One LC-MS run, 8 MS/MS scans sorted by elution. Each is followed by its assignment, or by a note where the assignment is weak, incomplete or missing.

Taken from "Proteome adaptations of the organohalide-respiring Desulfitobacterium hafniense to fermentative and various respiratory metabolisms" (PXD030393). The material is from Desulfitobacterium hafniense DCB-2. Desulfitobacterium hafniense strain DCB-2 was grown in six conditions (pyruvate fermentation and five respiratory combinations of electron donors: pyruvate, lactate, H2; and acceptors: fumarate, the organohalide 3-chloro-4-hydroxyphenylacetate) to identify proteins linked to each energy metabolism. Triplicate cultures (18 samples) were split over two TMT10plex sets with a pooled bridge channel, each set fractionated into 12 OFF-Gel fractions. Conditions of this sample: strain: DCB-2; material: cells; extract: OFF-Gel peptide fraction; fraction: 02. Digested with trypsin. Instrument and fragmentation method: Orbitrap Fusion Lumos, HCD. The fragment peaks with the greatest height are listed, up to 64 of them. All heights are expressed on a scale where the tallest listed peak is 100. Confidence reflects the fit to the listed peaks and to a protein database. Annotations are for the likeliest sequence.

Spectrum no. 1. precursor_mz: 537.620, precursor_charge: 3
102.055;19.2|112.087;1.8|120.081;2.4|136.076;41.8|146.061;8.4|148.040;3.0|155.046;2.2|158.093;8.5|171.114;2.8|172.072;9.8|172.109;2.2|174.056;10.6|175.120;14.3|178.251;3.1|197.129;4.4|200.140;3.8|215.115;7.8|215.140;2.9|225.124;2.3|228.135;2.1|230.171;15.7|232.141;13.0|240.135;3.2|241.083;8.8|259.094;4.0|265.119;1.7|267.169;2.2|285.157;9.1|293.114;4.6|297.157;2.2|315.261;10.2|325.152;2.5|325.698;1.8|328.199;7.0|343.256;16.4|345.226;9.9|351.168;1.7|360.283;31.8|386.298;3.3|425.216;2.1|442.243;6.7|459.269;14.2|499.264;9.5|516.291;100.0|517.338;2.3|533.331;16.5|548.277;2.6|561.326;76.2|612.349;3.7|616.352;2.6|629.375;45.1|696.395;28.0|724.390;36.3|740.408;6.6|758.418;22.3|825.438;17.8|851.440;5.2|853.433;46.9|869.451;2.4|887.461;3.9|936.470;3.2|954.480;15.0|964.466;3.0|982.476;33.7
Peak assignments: [(175.120, "y1 +R"), (232.141, "y2 +G"), (345.226, "y3 +L"), (459.269, "y4 +N"), (516.291, "y5 +G"), (629.375, "y6 +L"), (758.418, "y7 +E"), (887.461, "y8 +E"), (343.256, "b1 +[+229.1629]-I"), (561.326, "b2 +W[+31.9898]"), (724.390, "b3 +Y"), (853.433, "b4 +E"), (982.476, "b5 +E"), (158.093, "y1-NH3"), (215.115, "y2-NH3"), (328.199, "y3-NH3"), (442.243, "y4-NH3"), (499.264, "y5-NH3"), (612.349, "y6-NH3"), (740.408, "y7-H2O"), (869.451, "y8-H2O"), (964.466, "b5-H2O"), (315.261, "a1"), (533.331, "a2"), (696.395, "a3"), (825.438, "a4"), (954.480, "a5"), (171.114, "int. LG"), (172.072, "int. GN"), (200.140, "int. NL-CO"), (228.135, "int. NL"), (241.083, "int. EE-H2O"), (259.094, "int. EE"), (265.119, "int. YE-CO"), (285.157, "int. LGN"), (293.114, "int. YE"), (102.055, "imm. E"), (112.087, "imm. R-NH3"), (136.076, "imm. Y"), (230.171, "cleaved tag")]
Putative peptide: [+229.1629]-IW[+31.9898]YEELGNLGR (very likely, 90%)
Molecular formula: C70[13C]4H112N17[15N]O22; Theoretical neutral mass: 1609.8303 Da; Explained intensity: 87%; Backbone bonds with an ion: 10 of 10; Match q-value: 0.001; Residues whose order the peaks leave open: none

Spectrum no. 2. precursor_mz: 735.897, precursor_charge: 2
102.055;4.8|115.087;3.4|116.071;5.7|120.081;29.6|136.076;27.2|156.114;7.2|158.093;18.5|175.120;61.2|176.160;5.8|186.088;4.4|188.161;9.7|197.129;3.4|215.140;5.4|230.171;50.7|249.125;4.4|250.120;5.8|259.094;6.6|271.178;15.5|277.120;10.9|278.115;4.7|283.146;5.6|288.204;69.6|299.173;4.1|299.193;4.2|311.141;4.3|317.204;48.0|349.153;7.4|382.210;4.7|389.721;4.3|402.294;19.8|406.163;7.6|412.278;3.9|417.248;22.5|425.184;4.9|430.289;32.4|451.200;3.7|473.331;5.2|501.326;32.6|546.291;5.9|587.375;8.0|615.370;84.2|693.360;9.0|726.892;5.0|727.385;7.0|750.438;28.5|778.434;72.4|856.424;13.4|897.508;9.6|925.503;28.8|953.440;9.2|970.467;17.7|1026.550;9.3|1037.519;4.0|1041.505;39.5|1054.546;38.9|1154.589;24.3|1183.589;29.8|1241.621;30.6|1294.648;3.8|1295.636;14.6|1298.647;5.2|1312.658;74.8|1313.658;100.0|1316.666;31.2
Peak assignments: [(175.120, "y1 +R"), (288.204, "y2 +L"), (417.248, "y3 +E"), (546.291, "y4 +E"), (693.360, "y5 +F"), (856.424, "y6 +Y"), (970.467, "y7 +N"), (1041.505, "y8 +A"), (1154.589, "y9 +I"), (317.204, "b1 +[+229.1629]-S"), (430.289, "b2 +I"), (501.326, "b3 +A"), (615.370, "b4 +N"), (778.434, "b5 +Y"), (925.503, "b6 +F"), (1054.546, "b7 +E"), (1183.589, "b8 +E"), (158.093, "y1-NH3"), (271.178, "y2-NH3"), (953.440, "y7-NH3"), (412.278, "b2-H2O"), (1037.519, "b7-NH3"), (402.294, "a2"), (473.331, "a3"), (587.375, "a4"), (750.438, "a5"), (897.508, "a6"), (1026.550, "a7"), (726.892, "parent-H2O^2"), (727.385, "parent-NH3^2"), (186.088, "int. AN"), (249.125, "int. FE-CO"), (250.120, "int. NY-CO"), (259.094, "int. EE"), (277.120, "int. FE"), (278.115, "int. NY"), (283.146, "int. YF-CO"), (299.173, "int. IAN"), (311.141, "int. YF"), (349.153, "int. ANY"), (406.163, "int. FEE"), (425.184, "int. NYF"), (102.055, "imm. E"), (120.081, "imm. F"), (136.076, "imm. Y"), (230.171, "cleaved tag")]
Putative peptide: [+229.1629]-SIANYFEELR (near certain, 99%)
Molecular formula: C64[13C]4H104N15[15N]O20; Theoretical neutral mass: 1469.7717 Da; Explained intensity: 75%; Backbone bonds with an ion: 9 of 9; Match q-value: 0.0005; Residues whose order the peaks leave open: none

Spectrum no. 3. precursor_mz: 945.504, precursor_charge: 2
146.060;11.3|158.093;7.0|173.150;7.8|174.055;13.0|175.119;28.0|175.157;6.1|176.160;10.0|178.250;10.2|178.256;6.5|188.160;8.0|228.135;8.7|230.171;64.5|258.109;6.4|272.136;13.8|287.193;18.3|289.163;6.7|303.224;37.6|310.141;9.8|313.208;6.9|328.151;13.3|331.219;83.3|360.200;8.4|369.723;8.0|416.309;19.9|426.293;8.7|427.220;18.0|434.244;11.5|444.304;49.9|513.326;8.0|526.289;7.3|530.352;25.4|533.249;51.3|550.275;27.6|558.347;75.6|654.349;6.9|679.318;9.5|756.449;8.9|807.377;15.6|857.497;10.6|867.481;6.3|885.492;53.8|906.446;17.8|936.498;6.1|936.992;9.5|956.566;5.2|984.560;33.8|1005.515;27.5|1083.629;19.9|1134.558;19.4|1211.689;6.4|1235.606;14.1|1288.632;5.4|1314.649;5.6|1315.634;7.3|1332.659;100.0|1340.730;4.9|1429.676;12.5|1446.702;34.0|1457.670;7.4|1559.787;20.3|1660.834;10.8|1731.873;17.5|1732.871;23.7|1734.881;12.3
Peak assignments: [(175.119, "y1 +R"), (289.163, "y2 +N"), (360.200, "y3 +A"), (550.275, "y4 +W[+3.9949]"), (679.318, "y5 +E"), (807.377, "y6 +Q"), (906.446, "y7 +V"), (1005.515, "y8 +V"), (1134.558, "y9 +E"), (1235.606, "y10 +T"), (1332.659, "y11 +P"), (1446.702, "y12 +N"), (1559.787, "y13 +L"), (331.219, "b1 +[+229.1629]-T"), (444.304, "b2 +L"), (558.347, "b3 +N"), (756.449, "b5 +PT"), (885.492, "b6 +E"), (984.560, "b7 +V"), (1083.629, "b8 +V"), (1211.689, "b9 +Q"), (1340.730, "b10 +E"), (158.093, "y1-NH3"), (272.136, "y2-NH3"), (533.249, "y4-NH3"), (1314.649, "y11-H2O"), (1315.634, "y11-NH3"), (1429.676, "y12-NH3"), (426.293, "b2-H2O"), (867.481, "b6-H2O"), (303.224, "a1"), (416.309, "a2"), (530.352, "a3"), (857.497, "a6"), (956.566, "a7"), (936.498, "parent-H2O^2"), (936.992, "parent-NH3^2"), (228.135, "int. LN"), (258.109, "int. QE"), (310.141, "int. PTE-H2O"), (328.151, "int. PTE"), (427.220, "int. PTEV"), (526.289, "int. PTEVV"), (654.349, "int. PTEVVQ"), (230.171, "cleaved tag")]
Putative peptide: [+229.1629]-TLNPTEVVQEW[+3.9949]ANR (very likely, 90%)
Molecular formula: C79[13C]4H133N22[15N]O27; Theoretical neutral mass: 1888.9846 Da; Explained intensity: 84%; Backbone bonds with an ion: 13 of 13; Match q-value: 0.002; Residues whose order the peaks leave open: none

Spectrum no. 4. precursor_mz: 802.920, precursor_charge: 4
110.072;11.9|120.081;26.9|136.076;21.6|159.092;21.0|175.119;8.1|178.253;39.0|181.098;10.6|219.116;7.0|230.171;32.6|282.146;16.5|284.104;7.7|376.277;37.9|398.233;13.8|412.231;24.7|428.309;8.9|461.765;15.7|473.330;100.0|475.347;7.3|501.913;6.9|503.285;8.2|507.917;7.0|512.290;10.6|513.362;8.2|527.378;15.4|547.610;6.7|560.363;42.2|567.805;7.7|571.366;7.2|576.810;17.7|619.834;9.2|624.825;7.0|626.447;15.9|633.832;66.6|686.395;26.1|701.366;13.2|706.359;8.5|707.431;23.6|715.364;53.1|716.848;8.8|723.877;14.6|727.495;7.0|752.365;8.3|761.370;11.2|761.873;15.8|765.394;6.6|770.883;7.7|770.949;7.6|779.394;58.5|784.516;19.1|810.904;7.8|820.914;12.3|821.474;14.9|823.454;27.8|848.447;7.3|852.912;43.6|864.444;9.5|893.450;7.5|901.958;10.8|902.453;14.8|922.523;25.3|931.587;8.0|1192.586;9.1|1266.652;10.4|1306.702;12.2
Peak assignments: [(376.277, "y1 +K[+229.1629]"), (473.330, "y2 +P"), (560.363, "y3 +S"), (707.431, "y4 +F"), (821.474, "y5 +N"), (1306.702, "y9"), (571.366, "b2 +[+229.1629]-IK[+100.0160]"), (686.395, "b3 +D"), (823.454, "b4 +H"), (412.231, "b4^2"), (922.523, "b5 +V"), (461.765, "b5^2"), (512.290, "b6^2 +T"), (576.810, "b7^2 +E"), (1266.652, "b8 +N"), (633.832, "b8^2"), (715.364, "b9^2 +Y"), (779.394, "b10^2 +Q"), (852.912, "b11^2 +M[+15.9949]"), (902.453, "b12^2 +V"), (503.285, "b6-H2O^2"), (567.805, "b7-H2O^2"), (624.825, "b8-H2O^2"), (706.359, "b9-H2O^2"), (770.883, "b10-NH3^2"), (110.072, "imm. H"), (120.081, "imm. F"), (136.076, "imm. Y"), (159.092, "imm. W"), (230.171, "cleaved tag")]
Putative peptide: [+229.1629]-IK[+100.0160]DHVTENYQM[+15.9949]VVPTTWNFSPK[+229.1629] (very likely, 85%); or something else (long shot, 15%)
Molecular formula: C140[13C]8H224N32[15N]2O43S; Theoretical neutral mass: 3207.6316 Da; Explained intensity: 68%; Backbone bonds with an ion: 17 of 21; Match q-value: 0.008; Residues whose order the peaks leave open: I1-K2, P14-W17

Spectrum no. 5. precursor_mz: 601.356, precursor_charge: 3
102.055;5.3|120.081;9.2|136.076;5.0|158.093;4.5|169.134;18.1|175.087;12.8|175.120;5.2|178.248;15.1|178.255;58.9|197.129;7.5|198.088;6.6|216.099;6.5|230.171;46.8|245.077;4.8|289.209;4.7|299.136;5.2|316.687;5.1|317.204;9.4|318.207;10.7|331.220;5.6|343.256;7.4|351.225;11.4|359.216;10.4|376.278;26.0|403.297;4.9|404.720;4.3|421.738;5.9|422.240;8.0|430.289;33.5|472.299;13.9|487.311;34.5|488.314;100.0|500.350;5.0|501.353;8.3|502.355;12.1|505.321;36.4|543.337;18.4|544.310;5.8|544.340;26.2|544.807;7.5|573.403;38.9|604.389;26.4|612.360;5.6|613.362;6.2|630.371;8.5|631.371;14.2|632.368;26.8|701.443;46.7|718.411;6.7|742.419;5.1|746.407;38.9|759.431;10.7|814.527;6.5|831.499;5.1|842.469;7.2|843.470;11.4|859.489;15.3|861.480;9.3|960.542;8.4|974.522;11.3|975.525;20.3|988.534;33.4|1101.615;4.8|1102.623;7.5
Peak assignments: [(376.278, "y1 +K[+229.1629]"), (505.321, "y2 +E"), (604.389, "y3 +V"), (701.443, "y4 +P"), (351.225, "y4^2"), (814.527, "y5 +L"), (317.204, "b1 +[+229.1629]-S"), (430.289, "b2 +L"), (632.368, "b3 +W[+15.9949]"), (746.407, "b4 +N"), (859.489, "b5 +L"), (988.534, "b6 +E"), (1101.615, "b7 +L"), (487.311, "y2-H2O"), (842.469, "b5-NH3"), (289.209, "a1"), (718.411, "a4"), (831.499, "a5"), (960.542, "a6"), (102.055, "imm. E"), (230.171, "cleaved tag")]
Putative peptide: [+229.1629]-SLW[+15.9949]NLELPVEK[+229.1629] (very likely, 90%)
Molecular formula: C78[13C]8H138N16[15N]2O23; Theoretical neutral mass: 1801.0391 Da; Explained intensity: 43%; Backbone bonds with an ion: 10 of 10; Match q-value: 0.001; Residues whose order the peaks leave open: none

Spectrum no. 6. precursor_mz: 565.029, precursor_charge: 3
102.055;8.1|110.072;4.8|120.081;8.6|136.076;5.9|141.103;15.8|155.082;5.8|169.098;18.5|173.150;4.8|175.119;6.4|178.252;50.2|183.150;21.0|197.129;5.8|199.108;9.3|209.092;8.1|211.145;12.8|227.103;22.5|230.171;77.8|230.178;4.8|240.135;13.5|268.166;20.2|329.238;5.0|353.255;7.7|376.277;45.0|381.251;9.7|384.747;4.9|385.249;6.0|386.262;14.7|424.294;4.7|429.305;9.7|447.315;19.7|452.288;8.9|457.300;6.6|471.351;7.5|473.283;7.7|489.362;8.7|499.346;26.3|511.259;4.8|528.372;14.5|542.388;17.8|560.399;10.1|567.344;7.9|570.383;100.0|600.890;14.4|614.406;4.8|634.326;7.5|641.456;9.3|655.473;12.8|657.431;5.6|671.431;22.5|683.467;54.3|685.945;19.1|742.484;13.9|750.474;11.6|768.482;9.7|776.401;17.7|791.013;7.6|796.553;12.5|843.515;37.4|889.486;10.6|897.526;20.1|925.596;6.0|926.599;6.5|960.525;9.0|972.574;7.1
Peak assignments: [(376.277, "y1 +K[+229.1629]"), (447.315, "y2 +A"), (560.399, "y3 +I"), (671.431, "y4 +E[-18.0106]"), (768.482, "y5 +P"), (384.747, "y5^2"), (897.526, "y6 +E"), (329.238, "b1 +[+229.1629]-V"), (386.262, "b2 +G"), (499.346, "b3 +L"), (570.383, "b4 +A"), (683.467, "b5 +I"), (796.553, "b6 +L"), (925.596, "b7 +E"), (429.305, "y2-H2O"), (542.388, "y3-H2O"), (750.474, "y5-H2O"), (471.351, "a3"), (655.473, "a5"), (102.055, "imm. E"), (230.171, "cleaved tag"), (926.599, "b7 iso1")]
Putative peptide: [+229.1629]-VGLAILEPE[-18.0106]IAK[+229.1629] (very likely, 90%)
Molecular formula: C74[13C]8H139N15[15N]2O20; Theoretical neutral mass: 1692.0591 Da; Explained intensity: 51%; Backbone bonds with an ion: 11 of 11; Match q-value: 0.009; Residues whose order the peaks leave open: none

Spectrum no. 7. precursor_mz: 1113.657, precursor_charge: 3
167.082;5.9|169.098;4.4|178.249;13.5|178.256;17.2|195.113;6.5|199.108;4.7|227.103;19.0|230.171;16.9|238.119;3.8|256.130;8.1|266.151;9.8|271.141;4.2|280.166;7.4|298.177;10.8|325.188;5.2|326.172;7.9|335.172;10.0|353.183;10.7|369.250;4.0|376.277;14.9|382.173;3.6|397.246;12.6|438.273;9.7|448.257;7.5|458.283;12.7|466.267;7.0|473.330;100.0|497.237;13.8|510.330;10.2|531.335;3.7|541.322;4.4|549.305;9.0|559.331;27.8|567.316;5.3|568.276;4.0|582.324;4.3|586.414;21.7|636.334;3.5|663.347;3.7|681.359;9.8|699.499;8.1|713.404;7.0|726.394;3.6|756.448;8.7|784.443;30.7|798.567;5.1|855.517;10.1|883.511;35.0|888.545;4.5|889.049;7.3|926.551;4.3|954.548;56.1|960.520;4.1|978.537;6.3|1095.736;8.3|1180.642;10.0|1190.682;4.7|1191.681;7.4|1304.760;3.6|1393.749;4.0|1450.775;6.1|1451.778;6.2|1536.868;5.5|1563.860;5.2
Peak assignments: [(376.277, "y1 +K[+229.1629]"), (473.330, "y2 +P"), (586.414, "y3 +I"), (699.499, "y4 +I"), (798.567, "y5 +V"), (1095.736, "y8 +PSL"), (888.545, "y15^2"), (458.283, "b1 +[+229.1629]-K[+100.0160]"), (559.331, "b2 +T"), (280.166, "b2^2"), (713.404, "b4 +PG"), (784.443, "b5 +A"), (883.511, "b6 +V"), (954.548, "b7 +A"), (1180.642, "b9 +PE"), (1393.749, "b11 +VN"), (1450.775, "b12 +G"), (1563.860, "b13 +L"), (1304.760, "y24-H2O^2"), (541.322, "b2-H2O"), (531.335, "a2"), (756.448, "a5"), (855.517, "a6"), (926.551, "a7"), (169.098, "int. AP"), (195.113, "int. PP"), (199.108, "int. TP"), (227.103, "int. PE"), (238.119, "int. TPG-H2O"), (256.130, "int. TPG"), (266.151, "int. PPA"), (271.141, "int. VNG"), (298.177, "int. PSL"), (325.188, "int. PGAV"), (326.172, "int. PEV"), (353.183, "int. PPAS"), (397.246, "int. PSLV"), (466.267, "int. PPASI"), (497.237, "int. PEVNG"), (510.330, "int. PSLVI"), (567.316, "int. PPASIT"), (230.171, "cleaved tag"), (889.049, "y15^2 iso1"), (1451.778, "b12 iso1")]
Putative peptide: [+229.1629]-K[+100.0160]TPGAVAPEVNGLPPASITNPSLVIIPK[+229.1629] (very likely, 90%)
Molecular formula: C147[13C]8H258N34[15N]2O44; Theoretical neutral mass: 3337.9267 Da; Explained intensity: 81%; Backbone bonds with an ion: 16 of 27; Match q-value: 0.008; Residues whose order the peaks leave open: P3-G4, P8-E9, V10-N11, P14-N20, P21-L23

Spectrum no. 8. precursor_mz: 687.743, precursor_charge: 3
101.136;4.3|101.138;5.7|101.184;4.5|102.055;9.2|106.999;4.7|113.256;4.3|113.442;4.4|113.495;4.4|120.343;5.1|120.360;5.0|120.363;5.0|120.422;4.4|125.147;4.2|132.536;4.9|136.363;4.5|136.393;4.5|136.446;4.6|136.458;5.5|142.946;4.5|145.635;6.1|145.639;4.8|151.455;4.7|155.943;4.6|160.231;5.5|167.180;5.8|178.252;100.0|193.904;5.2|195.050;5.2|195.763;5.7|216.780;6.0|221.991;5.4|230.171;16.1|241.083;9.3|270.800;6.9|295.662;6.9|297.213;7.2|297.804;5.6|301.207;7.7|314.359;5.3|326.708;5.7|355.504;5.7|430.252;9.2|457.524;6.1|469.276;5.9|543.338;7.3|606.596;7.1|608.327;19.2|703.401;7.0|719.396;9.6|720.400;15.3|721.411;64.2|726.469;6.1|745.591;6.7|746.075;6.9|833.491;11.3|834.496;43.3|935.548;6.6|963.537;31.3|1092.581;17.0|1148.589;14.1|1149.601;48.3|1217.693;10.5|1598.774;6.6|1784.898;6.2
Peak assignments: nothing assigned
Putative peptide: not identified